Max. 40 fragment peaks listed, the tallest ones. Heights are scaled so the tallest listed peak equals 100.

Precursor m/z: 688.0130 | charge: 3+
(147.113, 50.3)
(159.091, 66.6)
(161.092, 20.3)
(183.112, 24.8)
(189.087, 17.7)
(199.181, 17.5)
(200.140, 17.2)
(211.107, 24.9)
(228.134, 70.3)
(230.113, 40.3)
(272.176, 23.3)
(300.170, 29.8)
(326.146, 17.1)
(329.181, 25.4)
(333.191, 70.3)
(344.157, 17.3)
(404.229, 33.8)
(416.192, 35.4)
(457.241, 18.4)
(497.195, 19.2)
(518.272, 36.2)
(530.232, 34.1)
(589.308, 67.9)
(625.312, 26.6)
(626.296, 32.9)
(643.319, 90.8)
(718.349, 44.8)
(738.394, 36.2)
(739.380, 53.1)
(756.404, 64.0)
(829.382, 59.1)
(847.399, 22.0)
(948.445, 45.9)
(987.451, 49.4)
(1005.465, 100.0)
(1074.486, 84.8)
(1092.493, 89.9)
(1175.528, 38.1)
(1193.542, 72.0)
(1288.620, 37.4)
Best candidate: INTQWLLTSGTT(fo)EANAWK (probable, 85%)
PTMs: formylation on T12 | Formula: C92H140N24O30 | Mass error: +0.2 ppm | Intensity explained: 96% | Organism: Streptomyces avidinii | Residues whose order the peaks leave open: I1-N2
Interpreted peaks: 147.113 -> y1, 159.091 -> imm. W, 161.092 -> internal TS-CO, 189.087 -> internal TS, 200.140 -> a2, 211.107 -> b2-NH3, 228.134 -> b2, 230.113 -> internal TQ, 272.176 -> internal WL-CO, 300.170 -> internal WL, 326.146 -> internal NTQ-H2O, 329.181 -> b3, 333.191 -> y2, 344.157 -> internal NTQ, 404.229 -> y3, 416.192 -> internal TQW, 457.241 -> b4, 518.272 -> y4, 530.232 -> internal NTQW, 589.308 -> y5, 625.312 -> b5-H2O, 626.296 -> b5-NH3, 643.319 -> b5, 718.349 -> y6, 738.394 -> b6-H2O, 739.380 -> b6-NH3, 756.404 -> b6, 829.382 -> y7-H2O, 847.399 -> y7, 948.445 -> y8, 987.451 -> y9-H2O, 1005.465 -> y9, 1074.486 -> y10-H2O, 1092.493 -> y10, 1175.528 -> y11-H2O, 1193.542 -> y11, 1288.620 -> y12-H2O

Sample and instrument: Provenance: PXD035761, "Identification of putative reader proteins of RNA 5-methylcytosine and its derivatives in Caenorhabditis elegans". The sample under study is from Caenorhabditis elegans. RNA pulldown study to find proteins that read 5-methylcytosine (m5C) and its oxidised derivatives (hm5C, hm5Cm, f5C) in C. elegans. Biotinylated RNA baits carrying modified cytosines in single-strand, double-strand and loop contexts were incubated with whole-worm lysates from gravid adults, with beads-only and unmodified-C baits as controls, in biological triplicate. Enzyme used for proteolysis: trypsin. Note that the instrument was Q Exactive. Fragment peaks have been charge-reduced to 1+ wherever their charge could be determined.